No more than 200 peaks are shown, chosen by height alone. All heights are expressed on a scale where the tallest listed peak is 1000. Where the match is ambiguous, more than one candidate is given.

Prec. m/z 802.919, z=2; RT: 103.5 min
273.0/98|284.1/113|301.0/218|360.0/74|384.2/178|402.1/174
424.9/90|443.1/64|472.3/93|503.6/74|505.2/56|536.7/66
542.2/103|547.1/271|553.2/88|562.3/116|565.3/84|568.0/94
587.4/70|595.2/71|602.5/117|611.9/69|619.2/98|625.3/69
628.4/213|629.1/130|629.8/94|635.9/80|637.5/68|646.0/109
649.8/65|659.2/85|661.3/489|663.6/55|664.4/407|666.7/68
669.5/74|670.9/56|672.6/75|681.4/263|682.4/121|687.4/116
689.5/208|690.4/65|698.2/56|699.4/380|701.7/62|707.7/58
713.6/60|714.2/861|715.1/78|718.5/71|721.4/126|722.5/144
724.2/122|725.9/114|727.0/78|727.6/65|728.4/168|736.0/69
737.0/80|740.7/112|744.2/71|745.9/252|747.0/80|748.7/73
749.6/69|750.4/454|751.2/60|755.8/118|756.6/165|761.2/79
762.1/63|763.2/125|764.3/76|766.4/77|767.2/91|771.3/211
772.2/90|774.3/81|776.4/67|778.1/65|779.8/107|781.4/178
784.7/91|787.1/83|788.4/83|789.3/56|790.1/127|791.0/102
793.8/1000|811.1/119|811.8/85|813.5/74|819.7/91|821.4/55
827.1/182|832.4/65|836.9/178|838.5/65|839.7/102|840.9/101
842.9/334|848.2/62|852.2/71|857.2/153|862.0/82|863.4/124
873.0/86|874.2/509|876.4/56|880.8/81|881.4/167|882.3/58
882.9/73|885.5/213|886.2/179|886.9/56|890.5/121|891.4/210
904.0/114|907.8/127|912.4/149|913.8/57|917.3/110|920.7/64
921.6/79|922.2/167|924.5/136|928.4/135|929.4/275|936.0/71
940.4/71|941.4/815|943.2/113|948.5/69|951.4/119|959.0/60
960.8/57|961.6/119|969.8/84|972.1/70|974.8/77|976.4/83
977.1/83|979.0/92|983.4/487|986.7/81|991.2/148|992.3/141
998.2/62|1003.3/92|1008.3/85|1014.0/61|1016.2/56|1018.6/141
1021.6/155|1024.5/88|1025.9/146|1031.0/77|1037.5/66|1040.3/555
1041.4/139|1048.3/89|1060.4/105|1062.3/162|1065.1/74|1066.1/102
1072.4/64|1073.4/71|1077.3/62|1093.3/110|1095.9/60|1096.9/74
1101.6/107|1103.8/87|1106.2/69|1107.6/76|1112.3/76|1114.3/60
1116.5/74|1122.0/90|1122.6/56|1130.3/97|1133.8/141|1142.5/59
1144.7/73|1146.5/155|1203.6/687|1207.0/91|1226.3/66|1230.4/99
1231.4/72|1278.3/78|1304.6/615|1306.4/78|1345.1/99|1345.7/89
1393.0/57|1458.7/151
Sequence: NWTYVNLPIEDIK 99%
Modifications: none
Backbone bonds with an ion: 7 of 12
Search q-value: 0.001
Peak annotations: 793.8 -> parent-18^2 | 714.2 -> y6 | 941.4 -> y8 | 1203.6 -> y10 | 1304.6 -> y11 | 1040.3 -> y9 | 664.4 -> b5 | 547.1 -> b4-18 | 301.0 -> b2 | 891.4 -> b7 | 384.2 -> b3-18 | 402.1 -> b3 | 1458.7 -> b12 | 1041.4 -> y9 M+1 | 284.1 -> b2-17 | 1101.6 -> b9 | 273.0 -> a2 | 565.3 -> b4 | 761.2 -> b6-17 | 715.1 -> y6 M+1

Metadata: The peptides come from proteins digested with trypsin. Mass spectrometer: Orbitrap Fusion Lumos. Fragmentation method: CID. Fragment tolerance: 0.5 m/z.